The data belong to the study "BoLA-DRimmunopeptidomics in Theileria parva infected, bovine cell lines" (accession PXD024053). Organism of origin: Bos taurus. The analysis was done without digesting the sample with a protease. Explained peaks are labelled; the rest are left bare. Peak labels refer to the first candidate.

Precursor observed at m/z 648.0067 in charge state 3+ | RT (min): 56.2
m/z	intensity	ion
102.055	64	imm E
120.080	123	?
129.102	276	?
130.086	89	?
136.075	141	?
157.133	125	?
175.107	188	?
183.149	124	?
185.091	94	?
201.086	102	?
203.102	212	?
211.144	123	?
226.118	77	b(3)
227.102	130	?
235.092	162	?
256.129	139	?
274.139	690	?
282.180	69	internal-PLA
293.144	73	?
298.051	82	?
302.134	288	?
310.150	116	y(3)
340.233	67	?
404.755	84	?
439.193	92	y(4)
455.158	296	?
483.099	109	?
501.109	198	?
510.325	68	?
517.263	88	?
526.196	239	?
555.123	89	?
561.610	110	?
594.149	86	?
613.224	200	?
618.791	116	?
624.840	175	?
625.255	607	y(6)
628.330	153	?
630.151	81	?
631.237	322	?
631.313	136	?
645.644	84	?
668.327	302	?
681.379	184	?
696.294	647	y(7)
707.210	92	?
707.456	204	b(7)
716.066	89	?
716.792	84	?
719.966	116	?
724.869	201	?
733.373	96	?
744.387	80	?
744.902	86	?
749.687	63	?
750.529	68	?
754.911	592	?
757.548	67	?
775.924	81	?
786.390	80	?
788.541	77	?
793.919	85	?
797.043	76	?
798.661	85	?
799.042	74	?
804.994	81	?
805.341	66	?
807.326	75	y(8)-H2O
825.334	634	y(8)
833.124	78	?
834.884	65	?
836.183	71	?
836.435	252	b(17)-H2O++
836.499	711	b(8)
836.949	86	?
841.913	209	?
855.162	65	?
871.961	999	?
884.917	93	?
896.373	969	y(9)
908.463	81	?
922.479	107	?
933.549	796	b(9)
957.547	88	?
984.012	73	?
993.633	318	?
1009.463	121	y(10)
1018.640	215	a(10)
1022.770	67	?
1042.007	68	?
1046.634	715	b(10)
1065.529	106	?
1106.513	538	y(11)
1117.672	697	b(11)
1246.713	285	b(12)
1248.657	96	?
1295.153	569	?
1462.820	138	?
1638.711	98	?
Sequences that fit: {"GPAVRLIEPLAEAGEEGPH": "99%"}
Intensity explained: 39% | Bonds covered: 10 of 18 | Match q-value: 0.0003 | Protein's organism: Bos taurus | Precursor neutral mass: 1940.998 Da | Residues the ladder does not order: G1-A3, V4-I7, G14-E15, G17-H19